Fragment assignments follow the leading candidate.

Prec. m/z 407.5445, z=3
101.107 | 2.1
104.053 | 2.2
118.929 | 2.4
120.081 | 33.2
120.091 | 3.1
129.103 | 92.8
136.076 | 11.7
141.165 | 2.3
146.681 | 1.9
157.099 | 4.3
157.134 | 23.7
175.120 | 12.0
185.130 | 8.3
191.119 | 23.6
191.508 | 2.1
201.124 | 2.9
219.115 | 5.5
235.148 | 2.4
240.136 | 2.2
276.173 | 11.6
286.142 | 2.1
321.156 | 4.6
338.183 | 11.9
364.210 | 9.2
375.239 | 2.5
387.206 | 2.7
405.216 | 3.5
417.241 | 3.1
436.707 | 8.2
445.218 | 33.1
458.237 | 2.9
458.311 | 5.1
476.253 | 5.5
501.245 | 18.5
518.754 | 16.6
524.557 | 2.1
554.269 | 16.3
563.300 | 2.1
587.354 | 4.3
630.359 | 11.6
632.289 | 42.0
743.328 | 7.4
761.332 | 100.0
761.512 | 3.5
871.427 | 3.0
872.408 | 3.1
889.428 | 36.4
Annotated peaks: 101.107: imm. K; 104.053: imm. M; 120.081: imm. F; 136.076: imm. Y; 157.134: a2; 175.120: y1; 185.130: b2; 191.119: int(AF-CO); 219.115: int(AF); 276.173: int(FK); 321.156: y2-NH3; 338.183: y2; 387.206: int(FKE-H2O); 405.216: int(FKE); 436.707: y6-NH3^2+; 445.218: y6^2+; 476.253: int(AFKE); 501.245: y3; 518.754: y7^2+; 554.269: y8^2+; 632.289: y4; 743.328: y5-H2O; 761.332: y5; 871.427: y6-H2O; 872.408: y6-NH3; 889.428: y6
Potential peptides:
#1 LAFKEMYYR | 99%
Mass error: +4.7 ppm
Matched intensity: 73%
Bond coverage: 8 of 8
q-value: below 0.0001
Neutral mass: 1219.612 Da

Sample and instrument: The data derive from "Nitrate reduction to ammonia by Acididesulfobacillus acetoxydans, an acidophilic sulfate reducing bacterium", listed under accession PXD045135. The sample originates from Acididesulfobacillus acetoxydans. Experimental condition: strain: DSM 29876; material: cells; medium: anoxic basal medium with glycerol and yeast extract; time: mid-exponential phase; treatment: nitrate as electron acceptor (20 mM nitrate). Proteins were subjected to digestion with trypsin. Tandem mass spectra were obtained on Orbitrap Exploris 480 by means of HCD fragmentation.